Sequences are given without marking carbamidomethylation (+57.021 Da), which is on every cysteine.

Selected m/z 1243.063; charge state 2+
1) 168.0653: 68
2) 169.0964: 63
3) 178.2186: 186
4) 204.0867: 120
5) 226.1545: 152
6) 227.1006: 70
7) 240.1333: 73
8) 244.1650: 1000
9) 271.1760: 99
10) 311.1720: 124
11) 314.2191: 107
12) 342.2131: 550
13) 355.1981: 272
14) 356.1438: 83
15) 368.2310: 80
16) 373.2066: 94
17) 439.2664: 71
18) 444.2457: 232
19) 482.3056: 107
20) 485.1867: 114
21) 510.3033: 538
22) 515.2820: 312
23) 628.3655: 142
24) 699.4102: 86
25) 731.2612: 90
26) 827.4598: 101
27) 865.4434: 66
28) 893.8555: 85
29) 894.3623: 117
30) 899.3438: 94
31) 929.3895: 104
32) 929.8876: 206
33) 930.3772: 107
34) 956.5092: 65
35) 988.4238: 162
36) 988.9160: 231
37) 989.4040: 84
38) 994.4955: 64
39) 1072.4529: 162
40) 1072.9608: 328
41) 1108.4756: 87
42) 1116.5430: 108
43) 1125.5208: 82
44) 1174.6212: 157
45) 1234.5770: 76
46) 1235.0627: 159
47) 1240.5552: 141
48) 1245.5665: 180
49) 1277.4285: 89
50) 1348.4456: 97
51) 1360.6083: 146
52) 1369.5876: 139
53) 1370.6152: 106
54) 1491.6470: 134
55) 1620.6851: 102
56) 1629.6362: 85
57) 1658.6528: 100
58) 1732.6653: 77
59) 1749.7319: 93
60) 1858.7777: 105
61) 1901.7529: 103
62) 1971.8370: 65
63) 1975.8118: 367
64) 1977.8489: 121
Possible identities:
  KAAAPAPEEEMDECEQALAAEPK (high)
Explained intensity: 75% | Backbone bonds with an ion: 18 of 22 | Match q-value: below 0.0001 | Neutral mass: 2484.111 Da
Interpreted peaks: y2 (244.1650), b4 (342.2131), b6 (510.3033), y17 (1975.8118), y19++ M+1 (1072.9608), y5 (515.2820), y3-H2O (355.1981), y4 (444.2457), b17++ M+1 (929.8876), y11 (1245.5665), y17++ (988.4238), y19++ (1072.4529), y2-H2O (226.1545), y12 (1360.6083), y6 (628.3655), b12 (1240.5552), b13 (1369.5876), y13 (1491.6470), internal AAAP (311.1720), b16++ M+1 (894.3623), internal PEEE (485.1867), y10 (1116.5430), a6 (482.3056), a4 (314.2191), b17++ (929.3895), y14 (1620.6851), y8 (827.4598), b15 (1658.6528), b3 (271.1760), y3 (373.2066), y15 (1749.7319), y7 (699.4102), b16++ (893.8555), internal PEE (356.1438), b11 (1125.5208), internal AAP (240.1333), b5 (439.2664), internal PE (227.1006), b9 (865.4434), y9 (956.5092), b10 (994.4955), internal AP (169.0964)

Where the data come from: The specimen is from Homo sapiens. Sample details: material: retinal pigment epithelium, organelle-enriched fraction; clinical group: early AMD (Minnesota Grading System stage 2). The protein sample was treated with trypsin for digestion. The experiment used Orbitrap Fusion Lumos as its mass spectrometer.